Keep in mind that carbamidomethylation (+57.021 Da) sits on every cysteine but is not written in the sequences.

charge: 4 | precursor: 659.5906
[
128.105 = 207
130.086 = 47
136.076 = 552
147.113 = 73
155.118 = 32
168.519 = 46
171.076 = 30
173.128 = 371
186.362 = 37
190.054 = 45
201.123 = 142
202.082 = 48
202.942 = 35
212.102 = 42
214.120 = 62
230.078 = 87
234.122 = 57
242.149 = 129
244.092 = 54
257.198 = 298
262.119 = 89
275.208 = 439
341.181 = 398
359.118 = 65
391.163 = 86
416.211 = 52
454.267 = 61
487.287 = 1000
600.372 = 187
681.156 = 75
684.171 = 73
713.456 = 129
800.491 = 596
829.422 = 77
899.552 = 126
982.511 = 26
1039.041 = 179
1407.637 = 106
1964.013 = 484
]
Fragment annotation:
m/z 147.11: y1 +K
m/z 275.21: y2 +K
m/z 487.29: y4 +PD
m/z 600.37: y5 +I
m/z 713.46: y6 +L
m/z 800.49: y7 +S
m/z 899.55: y8 +V
m/z 1964.01: y17
m/z 982.51: y17^2
m/z 201.12: b2 +VT
m/z 130.09: y1-17
m/z 257.20: y2-18
m/z 173.13: a2
m/z 202.08: int NS
m/z 230.08: int DN
m/z 244.09: int NE
m/z 341.18: int PDK
m/z 359.12: int DNE
m/z 416.21: int CVR
m/z 454.27: int IPDK
m/z 136.08: imm(Y)
Best hit: VTDNEICVRPTNSSYVSLIPDKK - 90%
PTMs: only the fixed ones; Calculated mass: 2634.3323 Da; Precursor mass error: +0.4 ppm; Intensity explained: 79%; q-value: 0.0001; Species: Plasmodium falciparum; Measured neutral mass: 2634.333 Da; Order taken from the database: V1-T2, D3-I6, C7-Y15, P20-D21

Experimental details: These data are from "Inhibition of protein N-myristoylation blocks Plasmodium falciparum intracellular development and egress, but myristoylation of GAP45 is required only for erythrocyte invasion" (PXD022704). This one is from Plasmodium falciparum 3D7. Saponin-lysed parasites; YnMyr-labelled proteins clicked to AzTB biotin, neutravidin-enriched, reduced, alkylated, on-bead trypsin digested, StageTip desalted; nanoLC C18 50 cm, Q Exactive DDA HCD, label-free quantification. Recorded for this sample: strain: 3D7; material: schizont-stage parasites (saponin-lysed infected erythrocytes); treatment: vehicle (DMSO); time: 11 hours labelling, 34 to 45 hours post-invasion; medium: RPMI 1640 with Albumax II; extract: YnMyr-labelled proteins, neutravidin enriched. Digestion enzyme: trypsin. The instrument in this experiment was Q Exactive.